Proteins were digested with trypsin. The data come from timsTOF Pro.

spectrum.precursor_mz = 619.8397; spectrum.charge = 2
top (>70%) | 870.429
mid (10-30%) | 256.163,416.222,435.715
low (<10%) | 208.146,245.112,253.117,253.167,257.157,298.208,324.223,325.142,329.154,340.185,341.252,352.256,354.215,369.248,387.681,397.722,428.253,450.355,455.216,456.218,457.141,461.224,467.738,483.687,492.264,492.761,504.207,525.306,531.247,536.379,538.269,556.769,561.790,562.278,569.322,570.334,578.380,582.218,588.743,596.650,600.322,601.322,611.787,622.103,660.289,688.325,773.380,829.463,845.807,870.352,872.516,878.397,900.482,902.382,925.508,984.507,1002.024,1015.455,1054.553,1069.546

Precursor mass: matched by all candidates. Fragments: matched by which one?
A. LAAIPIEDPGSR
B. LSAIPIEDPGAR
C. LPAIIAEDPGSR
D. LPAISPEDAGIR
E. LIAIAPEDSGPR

Answer: A
Counting the matched b and y ions gives 10 for A, 0 for B, 3 for C, 0 for D and 4 for E.

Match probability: 99%
Assignments:
| m/z | ion |
|---|---|
| 870.429 | y8 |
| 256.163 | b3 |
| 416.222 | y4 |
| 435.715 | y8 2+ |
| 341.252 | a4 |
| 1054.553 | y10 |
| 660.289 | y6 |
| 531.247 | y5 |
| 492.761 | y9 2+ 13C |
| 773.380 | y7 |
| 492.264 | y9 2+ |
| 369.248 | b4 |
| 340.185 | internal-PIE |